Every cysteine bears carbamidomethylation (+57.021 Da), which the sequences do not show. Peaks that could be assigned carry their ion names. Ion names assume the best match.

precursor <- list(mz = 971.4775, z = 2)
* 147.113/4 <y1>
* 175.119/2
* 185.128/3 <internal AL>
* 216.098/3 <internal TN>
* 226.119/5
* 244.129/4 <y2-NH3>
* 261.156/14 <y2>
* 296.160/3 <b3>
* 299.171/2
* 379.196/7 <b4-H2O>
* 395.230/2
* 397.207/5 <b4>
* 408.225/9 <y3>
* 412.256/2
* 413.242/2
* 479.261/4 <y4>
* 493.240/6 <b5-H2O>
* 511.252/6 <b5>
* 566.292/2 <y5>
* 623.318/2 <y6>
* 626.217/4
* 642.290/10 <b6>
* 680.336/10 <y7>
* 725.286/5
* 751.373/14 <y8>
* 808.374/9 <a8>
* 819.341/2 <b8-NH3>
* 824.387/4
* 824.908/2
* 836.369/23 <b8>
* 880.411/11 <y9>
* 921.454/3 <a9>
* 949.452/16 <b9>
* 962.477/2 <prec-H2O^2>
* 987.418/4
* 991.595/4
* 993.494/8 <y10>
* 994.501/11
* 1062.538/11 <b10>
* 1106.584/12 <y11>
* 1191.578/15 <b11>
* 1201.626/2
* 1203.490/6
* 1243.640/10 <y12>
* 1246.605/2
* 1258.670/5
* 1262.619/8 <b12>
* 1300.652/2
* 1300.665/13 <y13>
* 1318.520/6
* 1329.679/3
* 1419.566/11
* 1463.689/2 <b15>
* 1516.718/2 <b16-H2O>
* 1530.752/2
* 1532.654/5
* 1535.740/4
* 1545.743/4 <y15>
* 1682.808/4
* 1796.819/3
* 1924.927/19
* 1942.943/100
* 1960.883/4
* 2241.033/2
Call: [-17.0265]-QALTNMGHILEAGGSAFNK (0.99)
Intensity explained: 53%
Bonds covered: 16 of 18
From protein: 2-iminobutanoate/2-iminopropanoate deaminase (NEMVEDRAFT_v1g242360, A7S2C7)
Protein's organism: Nematostella vectensis
Observed mass: 1940.940 Da
Order not shown by the fragments: Q1-L3

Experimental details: The sample derives from Nematostella vectensis. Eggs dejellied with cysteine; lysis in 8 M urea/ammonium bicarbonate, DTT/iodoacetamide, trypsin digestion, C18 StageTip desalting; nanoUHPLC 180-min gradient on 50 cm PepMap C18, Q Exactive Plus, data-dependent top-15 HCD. Proteins were proteolysed with trypsin. Fragments with a clear isotope pattern were recalculated as singly charged ions.